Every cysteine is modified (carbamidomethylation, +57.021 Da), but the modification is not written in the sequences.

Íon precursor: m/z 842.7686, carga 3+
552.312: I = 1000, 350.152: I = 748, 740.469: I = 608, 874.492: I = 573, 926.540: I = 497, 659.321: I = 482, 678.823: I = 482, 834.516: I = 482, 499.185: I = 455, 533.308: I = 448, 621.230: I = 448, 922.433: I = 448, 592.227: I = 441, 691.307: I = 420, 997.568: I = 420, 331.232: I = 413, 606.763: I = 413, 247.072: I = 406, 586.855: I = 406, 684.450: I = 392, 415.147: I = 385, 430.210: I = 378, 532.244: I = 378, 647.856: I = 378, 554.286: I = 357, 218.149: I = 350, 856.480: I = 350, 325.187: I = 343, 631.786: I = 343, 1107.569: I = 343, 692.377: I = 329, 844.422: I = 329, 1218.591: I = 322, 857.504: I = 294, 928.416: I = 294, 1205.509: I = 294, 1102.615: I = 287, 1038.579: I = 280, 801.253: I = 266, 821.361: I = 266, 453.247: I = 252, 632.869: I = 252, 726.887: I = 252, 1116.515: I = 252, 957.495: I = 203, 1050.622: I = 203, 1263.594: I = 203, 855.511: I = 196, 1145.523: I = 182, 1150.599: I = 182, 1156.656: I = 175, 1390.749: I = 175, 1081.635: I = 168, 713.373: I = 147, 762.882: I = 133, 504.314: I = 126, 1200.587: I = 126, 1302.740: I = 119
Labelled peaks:
* 218.149 = y(2) +AK
* 331.232 = y(3) +L
* 740.469 = y(8)
* 926.540 = y(10) +AD
* 997.568 = y(11) +A
* 632.869 = y(14)++ +PVA
* 453.247 = b(5)
* 552.312 = b(6) +V
Best candidate: VQGPAVTDFMDTPVAAADGAPLALAK
Reliability: 0.90
Modified residues: none; Calculated monoisotopic mass: 2525.2836 Da; Precursor mass error: +0.2 ppm; Share of listed intensity explained: 19%; Bond coverage: 8 of 25; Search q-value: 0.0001; Species: Caulobacter vibrioides; Residues the ladder does not order: V1-A5, T7-T12, P13-A15, A17-D18, G19-A23, A25-K26

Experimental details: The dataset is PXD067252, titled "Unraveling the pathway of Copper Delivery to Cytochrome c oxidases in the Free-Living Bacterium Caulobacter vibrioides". Species: Caulobacter vibrioides NA1000. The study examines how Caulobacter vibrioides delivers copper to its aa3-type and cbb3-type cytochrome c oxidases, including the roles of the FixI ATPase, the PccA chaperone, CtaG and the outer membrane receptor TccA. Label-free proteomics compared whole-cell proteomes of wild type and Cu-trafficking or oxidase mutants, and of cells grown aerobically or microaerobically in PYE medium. Conditions of this sample: strain: NA1000; material: whole cells. Digestion enzyme: trypsin. Instrument for these spectra: timsTOF Pro.